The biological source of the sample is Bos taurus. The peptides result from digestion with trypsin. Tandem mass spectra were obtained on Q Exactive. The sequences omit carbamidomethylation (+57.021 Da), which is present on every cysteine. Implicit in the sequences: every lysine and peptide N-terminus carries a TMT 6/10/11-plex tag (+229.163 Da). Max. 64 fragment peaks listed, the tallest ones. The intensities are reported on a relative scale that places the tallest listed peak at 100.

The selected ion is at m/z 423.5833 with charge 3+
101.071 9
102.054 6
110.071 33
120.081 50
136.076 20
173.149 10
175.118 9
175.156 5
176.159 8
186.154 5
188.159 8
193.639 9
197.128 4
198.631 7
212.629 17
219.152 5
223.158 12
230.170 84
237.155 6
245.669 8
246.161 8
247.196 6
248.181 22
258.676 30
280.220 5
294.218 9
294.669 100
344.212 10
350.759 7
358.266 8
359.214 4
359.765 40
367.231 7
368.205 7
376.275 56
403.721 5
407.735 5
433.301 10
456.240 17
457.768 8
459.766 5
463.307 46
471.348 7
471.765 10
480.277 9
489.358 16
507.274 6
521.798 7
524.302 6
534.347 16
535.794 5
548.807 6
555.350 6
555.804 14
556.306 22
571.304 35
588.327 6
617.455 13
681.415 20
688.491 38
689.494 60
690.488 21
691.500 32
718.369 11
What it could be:
1. RSDFASK - 99%
PTMs: only the fixed ones; Molecular formula: C50[13C]8H95N13[15N]2O16; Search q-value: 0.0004; Measured neutral mass: 1267.728 Da; Stretches of unproven order: none
Fragment ions: y1 (376.28) | y2 (463.31) | y3 (534.35) | y4 (681.42) | b1++ (193.64) | b2++ (237.16) | b3 (588.33) | b3++ (294.67) | b4++ (368.21) | b5++ (403.72) | y1-H2O (358.27) | b3-NH3 (571.30) | b4-NH3 (718.37) | immonium F (120.08) | tag ion (230.17)